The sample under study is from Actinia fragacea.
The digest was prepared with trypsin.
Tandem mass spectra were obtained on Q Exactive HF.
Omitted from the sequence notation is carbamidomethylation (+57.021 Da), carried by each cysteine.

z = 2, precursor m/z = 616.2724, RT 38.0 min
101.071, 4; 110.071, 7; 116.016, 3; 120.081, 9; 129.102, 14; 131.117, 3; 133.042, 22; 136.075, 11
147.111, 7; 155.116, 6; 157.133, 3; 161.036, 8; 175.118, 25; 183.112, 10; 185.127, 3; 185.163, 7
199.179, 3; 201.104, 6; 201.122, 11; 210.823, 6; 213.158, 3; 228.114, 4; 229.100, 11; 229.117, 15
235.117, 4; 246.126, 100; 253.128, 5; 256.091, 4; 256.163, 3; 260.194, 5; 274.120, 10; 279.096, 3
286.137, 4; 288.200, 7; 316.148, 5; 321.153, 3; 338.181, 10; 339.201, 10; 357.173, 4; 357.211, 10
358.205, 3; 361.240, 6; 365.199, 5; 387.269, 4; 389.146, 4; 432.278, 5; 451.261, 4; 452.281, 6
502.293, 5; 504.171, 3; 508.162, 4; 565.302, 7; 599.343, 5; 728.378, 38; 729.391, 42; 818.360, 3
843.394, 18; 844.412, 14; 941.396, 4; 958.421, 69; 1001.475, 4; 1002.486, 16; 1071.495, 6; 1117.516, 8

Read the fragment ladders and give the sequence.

Precursor record: m/z 616.2724 | charge 2+ | neutral mass 1230.530 Da.

Series: y; read from: C-terminus; start: water plus a proton (19.018):
y1 175.118: +156.100 = R
y2 338.181: +163.063 = Y
y3 451.261: +113.080 = L/I
y4 565.302: +114.041 = N
y5 728.378: +163.076 = Y
y6 843.394: +115.016 = D
y7 958.421: +115.027 = D
y8 1071.495: +113.074 = L/I
Delta (MH+ - last y): 160.04 = C(+57.02)

b ions: N-terminus first, starting mass one proton (1.007):
b2 274.120: +273.113 = a mass that would fit C(+57.02) + L/I, or S + W
b3 389.146: +115.026 = D
b4 504.171: +115.025 = D

Matched peptide: CIDDYNIYR. Calculated mass: 1230.534 Da. The mass differences alone cannot distinguish L from I.

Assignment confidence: firm
What each peak is:
a1	133.042
immonium Y	136.075
y1	175.118
internal ID-CO	201.122
internal ID	229.117
a2	246.126
b2	274.120
internal DY	279.096
y2-NH3	321.153
y2	338.181
b3	389.146
y3	451.261
b4	504.171
internal DDYN	508.162
y4	565.302
y5	728.378
y6	843.394
y7-NH3	941.396
y7	958.421
y8	1071.495